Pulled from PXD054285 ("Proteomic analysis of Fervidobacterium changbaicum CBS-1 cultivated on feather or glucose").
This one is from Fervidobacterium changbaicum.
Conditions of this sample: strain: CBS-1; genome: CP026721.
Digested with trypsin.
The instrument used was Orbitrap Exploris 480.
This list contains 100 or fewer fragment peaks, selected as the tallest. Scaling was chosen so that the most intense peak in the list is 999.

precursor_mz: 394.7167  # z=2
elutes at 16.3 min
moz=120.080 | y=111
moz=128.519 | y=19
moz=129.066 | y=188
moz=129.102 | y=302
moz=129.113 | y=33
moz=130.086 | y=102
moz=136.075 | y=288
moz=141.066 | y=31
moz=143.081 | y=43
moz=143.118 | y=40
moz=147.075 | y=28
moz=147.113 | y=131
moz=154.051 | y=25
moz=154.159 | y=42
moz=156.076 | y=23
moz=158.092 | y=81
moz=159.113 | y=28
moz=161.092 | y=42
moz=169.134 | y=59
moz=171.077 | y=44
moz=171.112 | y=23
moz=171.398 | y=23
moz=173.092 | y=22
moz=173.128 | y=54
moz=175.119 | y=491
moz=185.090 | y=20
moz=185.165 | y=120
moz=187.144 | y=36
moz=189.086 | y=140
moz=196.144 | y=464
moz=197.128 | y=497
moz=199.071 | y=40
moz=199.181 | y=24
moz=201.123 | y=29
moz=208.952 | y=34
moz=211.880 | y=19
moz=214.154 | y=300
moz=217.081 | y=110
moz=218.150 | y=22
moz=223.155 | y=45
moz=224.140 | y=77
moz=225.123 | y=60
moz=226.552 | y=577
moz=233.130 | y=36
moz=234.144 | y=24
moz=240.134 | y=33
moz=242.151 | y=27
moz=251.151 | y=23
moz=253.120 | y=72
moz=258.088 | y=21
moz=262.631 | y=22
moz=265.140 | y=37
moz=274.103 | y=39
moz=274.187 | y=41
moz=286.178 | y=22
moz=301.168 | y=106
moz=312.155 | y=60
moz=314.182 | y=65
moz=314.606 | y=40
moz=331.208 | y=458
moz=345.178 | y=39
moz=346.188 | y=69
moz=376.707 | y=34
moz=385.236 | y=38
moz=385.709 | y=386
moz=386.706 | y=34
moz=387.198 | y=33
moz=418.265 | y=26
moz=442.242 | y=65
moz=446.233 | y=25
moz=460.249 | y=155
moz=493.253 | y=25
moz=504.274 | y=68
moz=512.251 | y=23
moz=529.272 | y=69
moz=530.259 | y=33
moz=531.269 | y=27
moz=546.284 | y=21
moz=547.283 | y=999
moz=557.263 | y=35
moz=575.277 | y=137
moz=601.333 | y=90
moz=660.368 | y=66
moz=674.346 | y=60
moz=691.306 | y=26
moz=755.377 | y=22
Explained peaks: y1+ +R (175.119) | y2+ +V (274.187) | y3+ +G (331.208) | y4+ +E (460.249) | y5+ +S (547.283) | y6+ +L (660.368) | b2+ +QL (242.151) | y1-NH3+ (158.092) | y3-NH3+ (314.182) | y4-H2O+ (442.242) | y5-H2O+ (529.272) | y5-NH3+ (530.259) | y5-H2O++ (265.140) | b2-H2O+ (224.140) | b2-NH3+ (225.123) | b3-NH3+ (312.155) | a2+ (214.154) | parent-H2O++ (385.709) | int. LS-CO (173.128) | int. SE-CO (189.086) | int. SE-H2O (199.071) | int. LS (201.123) | int. SE (217.081) | int. SEG (274.103) | immonium R (129.113)
Peptide call: QLSEGVR
Confidence: confident
Competing matches: none
Mods: none | Elemental formula: C32H57N11O12 | Explained intensity: 45% | Bond coverage: 6 of 6 | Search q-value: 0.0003 | Stretches of unproven order: none